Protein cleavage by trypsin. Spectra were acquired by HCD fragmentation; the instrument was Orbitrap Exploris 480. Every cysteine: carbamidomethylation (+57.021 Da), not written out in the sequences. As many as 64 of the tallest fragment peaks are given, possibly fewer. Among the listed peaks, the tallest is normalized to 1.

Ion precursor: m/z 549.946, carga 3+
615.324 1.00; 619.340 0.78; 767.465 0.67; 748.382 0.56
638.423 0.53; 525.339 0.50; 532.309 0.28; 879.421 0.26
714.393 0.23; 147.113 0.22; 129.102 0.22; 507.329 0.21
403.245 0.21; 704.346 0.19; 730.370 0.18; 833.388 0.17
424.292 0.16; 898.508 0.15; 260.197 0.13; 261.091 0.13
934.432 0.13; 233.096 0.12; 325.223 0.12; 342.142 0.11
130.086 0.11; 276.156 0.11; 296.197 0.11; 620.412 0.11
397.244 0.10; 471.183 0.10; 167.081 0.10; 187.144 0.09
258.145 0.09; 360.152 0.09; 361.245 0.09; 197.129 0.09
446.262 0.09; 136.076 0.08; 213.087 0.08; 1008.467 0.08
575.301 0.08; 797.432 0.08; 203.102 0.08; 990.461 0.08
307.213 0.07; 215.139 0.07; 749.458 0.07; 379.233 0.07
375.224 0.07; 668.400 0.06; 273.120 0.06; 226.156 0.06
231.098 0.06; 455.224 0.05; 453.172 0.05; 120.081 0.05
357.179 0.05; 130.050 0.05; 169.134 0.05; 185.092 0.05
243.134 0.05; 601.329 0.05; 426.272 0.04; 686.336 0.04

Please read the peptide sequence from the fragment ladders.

Precursor record: m/z 549.946 | charge 3+ | neutral mass 1646.816 Da.

y series, read from the C-terminus, starting from water plus a proton (19.018):
y1 147.113: +128.095 = K
y2 276.156: +129.043 = E
y3 375.224: +99.068 = V
y4 446.262: +71.038 = A
y5 575.301: +129.039 = E
y6 704.346: +129.045 = E
y7 833.388: +129.042 = E
y8 934.432: +101.044 = T
MH+ minus the last y ion: 713.39 = residues not identified by this step

b ions in order from the N-terminus, measured from a proton (1.007):
b(n) 403.245: +402.238 = residues not identified by this step
b(n) 615.324: +212.079 = a gap, perhaps D + P
b(n) 714.393: +99.069 = V

That gives [402.238 Da][212.079 Da]VTEEEAVEK; these steps do not settle the rest.

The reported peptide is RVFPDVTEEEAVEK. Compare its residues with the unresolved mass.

402.238 = RVF (calculated 402.238)
212.079 = PD (calculated 212.080)
The whole peptide comes to 1646.815 Da, against 1646.816 measured.

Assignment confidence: confident
Peak annotations: 120.081 b2-NH3++, 129.102 y1-H2O, 130.086 y1-NH3, 147.113 y1, 258.145 y2-H2O, 276.156 y2, 360.152 int(FPD), 375.224 y3, 403.245 b3, 446.262 y4, 575.301 y5, 615.324 b5, 686.336 y6-H2O, 704.346 y6, 714.393 b6, 797.432 b7-H2O, 833.388 y7, 934.432 y8